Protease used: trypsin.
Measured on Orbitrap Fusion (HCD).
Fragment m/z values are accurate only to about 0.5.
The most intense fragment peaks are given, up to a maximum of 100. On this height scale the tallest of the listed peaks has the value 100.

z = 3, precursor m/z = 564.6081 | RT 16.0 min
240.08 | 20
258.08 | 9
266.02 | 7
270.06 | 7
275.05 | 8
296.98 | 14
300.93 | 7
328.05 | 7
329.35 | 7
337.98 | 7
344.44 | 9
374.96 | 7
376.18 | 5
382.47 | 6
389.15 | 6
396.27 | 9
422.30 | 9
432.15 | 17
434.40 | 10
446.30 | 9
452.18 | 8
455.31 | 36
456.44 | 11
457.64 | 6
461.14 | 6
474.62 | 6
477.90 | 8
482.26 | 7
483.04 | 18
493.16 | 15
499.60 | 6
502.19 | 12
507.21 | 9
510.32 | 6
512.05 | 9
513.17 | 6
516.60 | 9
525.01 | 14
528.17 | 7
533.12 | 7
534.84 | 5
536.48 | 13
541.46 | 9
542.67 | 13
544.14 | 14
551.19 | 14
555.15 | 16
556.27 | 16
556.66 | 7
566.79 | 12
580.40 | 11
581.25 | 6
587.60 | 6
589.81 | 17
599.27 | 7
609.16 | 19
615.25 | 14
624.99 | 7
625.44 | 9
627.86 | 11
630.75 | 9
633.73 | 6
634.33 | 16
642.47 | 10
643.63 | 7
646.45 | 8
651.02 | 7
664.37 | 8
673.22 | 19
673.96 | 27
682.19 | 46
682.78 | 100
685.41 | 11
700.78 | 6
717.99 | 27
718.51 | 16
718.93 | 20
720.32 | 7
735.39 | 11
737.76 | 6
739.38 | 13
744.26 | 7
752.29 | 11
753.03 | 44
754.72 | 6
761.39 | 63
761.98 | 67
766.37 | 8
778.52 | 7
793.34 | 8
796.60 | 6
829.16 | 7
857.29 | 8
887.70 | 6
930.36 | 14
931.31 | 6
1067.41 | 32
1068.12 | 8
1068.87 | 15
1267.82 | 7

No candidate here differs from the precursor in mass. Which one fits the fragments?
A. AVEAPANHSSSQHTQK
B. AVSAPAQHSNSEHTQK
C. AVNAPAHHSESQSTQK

Answer: B (AVSAPAQHSNSEHTQK). Counting the matched b and y ions gives 7 for A, 17 for B and 6 for C.

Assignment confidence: confident
Assignments: 240.08 (b3-H2O), 258.08 (b3), 275.05 (y2), 422.30 (y7²⁺), 455.31 (y12³⁺), 482.26 (b10²⁺), 633.73 (y11²⁺), 642.47 (y5), 682.78 (y12²⁺), 717.99 (y13²⁺), 761.39 (y14²⁺), 930.36 (y8), 931.31 (y8 M+1), 1067.41 (y9)